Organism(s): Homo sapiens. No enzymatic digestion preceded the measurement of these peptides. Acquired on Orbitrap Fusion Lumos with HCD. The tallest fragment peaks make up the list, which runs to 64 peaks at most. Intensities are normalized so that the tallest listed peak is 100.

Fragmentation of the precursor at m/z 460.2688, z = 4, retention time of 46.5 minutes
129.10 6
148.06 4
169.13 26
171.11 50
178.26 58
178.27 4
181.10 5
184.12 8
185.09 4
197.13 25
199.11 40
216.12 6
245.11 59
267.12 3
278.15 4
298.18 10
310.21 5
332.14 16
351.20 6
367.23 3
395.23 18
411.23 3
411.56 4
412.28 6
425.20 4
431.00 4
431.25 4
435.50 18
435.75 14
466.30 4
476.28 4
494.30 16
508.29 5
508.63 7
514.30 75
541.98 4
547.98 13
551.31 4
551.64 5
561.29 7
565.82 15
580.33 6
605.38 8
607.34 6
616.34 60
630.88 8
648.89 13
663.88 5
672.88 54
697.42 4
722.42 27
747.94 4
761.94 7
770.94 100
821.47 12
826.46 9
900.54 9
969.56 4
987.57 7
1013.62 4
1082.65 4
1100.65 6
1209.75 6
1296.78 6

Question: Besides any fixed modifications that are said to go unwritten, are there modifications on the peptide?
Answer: The answer is no.

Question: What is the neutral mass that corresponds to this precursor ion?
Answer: In daltons, 1837.046, from (m/z − 1.00728) × 4.

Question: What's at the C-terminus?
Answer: E = glutamate.

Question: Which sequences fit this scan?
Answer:
#1 VPTPVITWRKVTKSPE, firm

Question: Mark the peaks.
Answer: 148.06 = y1, 169.13 = a2, 171.11 = int. PT-CO, 181.10 = int. PT-H2O, 185.09 = int. SP, 197.13 = b2, 199.11 = int. PT, 245.11 = y2, 298.18 = b3, 310.21 = int. PVI, 332.14 = y3, 367.23 = a4, 395.23 = b4, 411.23 = y10^3+, 411.56 = y10^3+ iso1, 435.50 = y15^4+, 435.75 = y15^4+ iso1, 466.30 = a5, 476.28 = b5-H2O, 494.30 = b5, 514.30 = y13^3+, 547.98 = y14^3+, 561.29 = y5, 565.82 = y9^2+, 580.33 = y15^3+, 607.34 = y10-H2O^2+, 616.34 = y10^2+, 630.88 = b11-NH3^2+, 663.88 = y11-H2O^2+, 672.88 = y11^2+, 722.42 = y12^2+, 761.94 = y13-H2O^2+, 770.94 = y13^2+, 821.47 = y14^2+